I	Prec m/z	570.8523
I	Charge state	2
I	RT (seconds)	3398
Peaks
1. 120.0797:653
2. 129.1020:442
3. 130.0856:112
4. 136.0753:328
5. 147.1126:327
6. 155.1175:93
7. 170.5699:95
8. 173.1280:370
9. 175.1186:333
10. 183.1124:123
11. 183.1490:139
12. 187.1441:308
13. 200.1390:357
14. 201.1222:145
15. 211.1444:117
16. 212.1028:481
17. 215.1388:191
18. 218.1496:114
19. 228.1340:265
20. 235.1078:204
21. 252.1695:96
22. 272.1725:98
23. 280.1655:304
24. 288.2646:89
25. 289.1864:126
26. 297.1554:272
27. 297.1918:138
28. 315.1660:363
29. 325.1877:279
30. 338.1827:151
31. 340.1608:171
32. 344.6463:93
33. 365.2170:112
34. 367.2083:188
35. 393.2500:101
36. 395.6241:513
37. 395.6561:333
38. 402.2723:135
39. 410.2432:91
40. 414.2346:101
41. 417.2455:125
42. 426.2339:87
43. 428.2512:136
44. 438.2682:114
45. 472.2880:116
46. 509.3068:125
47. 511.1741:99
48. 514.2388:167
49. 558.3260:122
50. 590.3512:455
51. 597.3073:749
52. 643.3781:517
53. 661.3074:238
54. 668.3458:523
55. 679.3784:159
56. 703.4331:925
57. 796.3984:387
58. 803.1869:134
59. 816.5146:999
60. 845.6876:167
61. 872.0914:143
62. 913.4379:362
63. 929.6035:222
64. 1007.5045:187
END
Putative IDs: {"(cam)-GPLILTSLAAK": "70%"}
Interpreted peaks:
816.5146  y_8
703.4331  y_7
212.1028  b_2
590.3512  y_6
129.1020  y_1-H2O
200.1390  y_2-H2O
147.1126  y_1
325.1877  b_3
929.6035  y_9
201.1222  y_2-NH3
297.1918  a_3
402.2723  y_4
289.1864  y_3
438.2682  b_4
218.1496  y_2
130.0856  y_1-NH3

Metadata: Sample: Schistosoma mansoni. The sample: material: esophageal fragment of adult worm; time: adult, 45 days after mouse infection. For digestion, trypsin was used. Instrument used: Q Exactive HF.